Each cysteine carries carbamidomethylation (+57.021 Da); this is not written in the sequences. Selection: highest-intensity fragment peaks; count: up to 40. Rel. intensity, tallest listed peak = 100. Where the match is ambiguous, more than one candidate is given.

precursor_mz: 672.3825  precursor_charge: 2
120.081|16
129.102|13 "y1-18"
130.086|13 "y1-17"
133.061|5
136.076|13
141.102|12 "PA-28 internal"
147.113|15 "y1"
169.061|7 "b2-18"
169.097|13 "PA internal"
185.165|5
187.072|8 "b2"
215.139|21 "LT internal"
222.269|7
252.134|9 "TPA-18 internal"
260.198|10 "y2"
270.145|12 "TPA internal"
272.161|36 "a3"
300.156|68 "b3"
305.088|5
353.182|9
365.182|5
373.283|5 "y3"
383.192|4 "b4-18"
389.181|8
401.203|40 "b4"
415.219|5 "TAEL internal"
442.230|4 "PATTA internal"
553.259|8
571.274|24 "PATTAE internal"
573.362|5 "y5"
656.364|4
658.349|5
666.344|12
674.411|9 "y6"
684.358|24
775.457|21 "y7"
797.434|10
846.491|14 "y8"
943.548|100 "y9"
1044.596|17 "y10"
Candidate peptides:
#1 [+27.9949]-SALTPATTAELIK | strong
Mods: formylation on the N-terminus; Elemental formula: C59H102N14O21; Calculated monoisotopic mass: 1342.7344 Da; Intensity explained: 78%; Bonds covered: 10 of 12; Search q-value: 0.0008; Measured neutral mass: 1342.750 Da; Order not shown by the fragments: S1-A2, A9-E10

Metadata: Organism(s): Sordaria macrospora. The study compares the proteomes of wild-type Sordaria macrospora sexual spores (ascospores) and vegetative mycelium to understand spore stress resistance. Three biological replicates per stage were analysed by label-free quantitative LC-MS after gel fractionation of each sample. Sample conditions: genotype: wild type; medium: SWG medium. Enzyme: trypsin. These are HCD spectra acquired on Q Exactive HF.